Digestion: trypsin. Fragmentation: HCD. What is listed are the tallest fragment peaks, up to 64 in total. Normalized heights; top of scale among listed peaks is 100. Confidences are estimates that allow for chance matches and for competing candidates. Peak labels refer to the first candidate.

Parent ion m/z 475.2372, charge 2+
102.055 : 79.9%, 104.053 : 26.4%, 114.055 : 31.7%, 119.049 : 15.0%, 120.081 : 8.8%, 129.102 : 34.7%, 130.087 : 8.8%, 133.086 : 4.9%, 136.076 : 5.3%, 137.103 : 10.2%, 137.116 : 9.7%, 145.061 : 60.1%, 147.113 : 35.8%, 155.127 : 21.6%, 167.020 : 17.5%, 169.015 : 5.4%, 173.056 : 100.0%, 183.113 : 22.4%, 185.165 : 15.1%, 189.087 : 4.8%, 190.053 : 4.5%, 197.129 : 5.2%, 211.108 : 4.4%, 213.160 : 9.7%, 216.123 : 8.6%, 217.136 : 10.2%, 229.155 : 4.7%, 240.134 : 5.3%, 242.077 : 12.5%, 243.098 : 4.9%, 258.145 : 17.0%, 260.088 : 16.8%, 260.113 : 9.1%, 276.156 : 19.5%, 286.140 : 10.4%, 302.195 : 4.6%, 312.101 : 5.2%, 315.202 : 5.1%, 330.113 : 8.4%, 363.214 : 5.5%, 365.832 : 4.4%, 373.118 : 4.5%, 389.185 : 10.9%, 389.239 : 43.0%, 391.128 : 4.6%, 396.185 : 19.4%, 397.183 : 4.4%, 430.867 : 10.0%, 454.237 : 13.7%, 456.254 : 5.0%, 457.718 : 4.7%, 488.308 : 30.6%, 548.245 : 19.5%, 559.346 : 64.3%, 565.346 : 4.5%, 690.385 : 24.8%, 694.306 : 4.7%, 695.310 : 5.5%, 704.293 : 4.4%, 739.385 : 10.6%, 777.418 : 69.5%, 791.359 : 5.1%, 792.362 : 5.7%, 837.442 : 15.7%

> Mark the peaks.
147.113 y(1) +K; 276.156 y(2) +E; 389.239 y(3) +L; 488.308 y(4) +V; 559.346 y(5) +A; 690.385 y(6) +M; 777.418 y(7) +S; 173.056 b(1) +(carb)-E; 260.088 b(2) +S; 391.128 b(3) +M; 129.102 y(1)-H2O; 130.087 y(1)-NH3; 258.145 y(2)-H2O; 242.077 b(2)-H2O; 373.118 b(3)-H2O; 145.061 a(1); 185.165 int. VL-CO; 213.160 int. VL; 389.185 int. SMAV; 102.055 immonium E; 104.053 immonium M

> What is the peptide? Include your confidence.
1) (carb)-ESMAVLEK, probability 0.99

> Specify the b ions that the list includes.
b1, b2 and b3.

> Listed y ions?
y1, y2, y3, y4, y5, y6 and y7.

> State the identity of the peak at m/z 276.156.
You are looking at y(2) at m/z 276.156, which corresponds to the last 2 residues (EK), charge 1+.

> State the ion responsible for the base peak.
m/z 173.056 is due to b(1), that is, the first residue (E), charge 1+.